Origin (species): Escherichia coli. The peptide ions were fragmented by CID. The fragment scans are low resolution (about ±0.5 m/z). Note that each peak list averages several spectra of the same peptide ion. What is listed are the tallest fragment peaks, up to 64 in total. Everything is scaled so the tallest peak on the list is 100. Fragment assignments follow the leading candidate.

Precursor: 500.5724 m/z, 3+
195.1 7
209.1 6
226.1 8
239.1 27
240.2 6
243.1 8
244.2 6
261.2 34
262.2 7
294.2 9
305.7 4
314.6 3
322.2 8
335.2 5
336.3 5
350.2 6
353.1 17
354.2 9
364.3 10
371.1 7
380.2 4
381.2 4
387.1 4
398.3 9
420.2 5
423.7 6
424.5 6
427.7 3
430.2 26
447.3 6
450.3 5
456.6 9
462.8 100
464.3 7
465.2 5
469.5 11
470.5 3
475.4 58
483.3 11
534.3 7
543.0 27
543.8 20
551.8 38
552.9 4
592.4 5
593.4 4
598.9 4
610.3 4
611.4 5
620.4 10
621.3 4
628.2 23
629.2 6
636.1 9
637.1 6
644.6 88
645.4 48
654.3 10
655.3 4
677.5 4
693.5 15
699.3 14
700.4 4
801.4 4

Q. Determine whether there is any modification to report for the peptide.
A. No modifications to list.

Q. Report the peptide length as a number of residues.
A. It contains 12 residues.

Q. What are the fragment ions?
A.
261.2,y2+ +NK
628.2,y5+ +ETH
699.3,y6+ +A
350.2,y6++
423.7,y7++ +F
644.6,y10++ +WQQ
693.5,y11++ +P
462.8,y11+++
654.3,b5+
801.4,b6+ +F
620.4,b10++
677.5,b11++ +N
243.1,y2-H2O+
610.3,y5-H2O+
195.1,b2-NH3+
398.3,y3+ or b3+
543.0,b9-H2O++ or y9-H2O++
551.8,y9++ or b9++
629.2,y5+ 13C
655.3,b5+ 13C
700.4,y6+ 13C

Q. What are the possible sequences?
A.
- NPWQQFAETHNK (0.99)

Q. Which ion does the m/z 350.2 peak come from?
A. m/z 350.2 = y6++; the last 6 residues (AETHNK), charge 2+.

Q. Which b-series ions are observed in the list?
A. b5, b6, b10 and b11.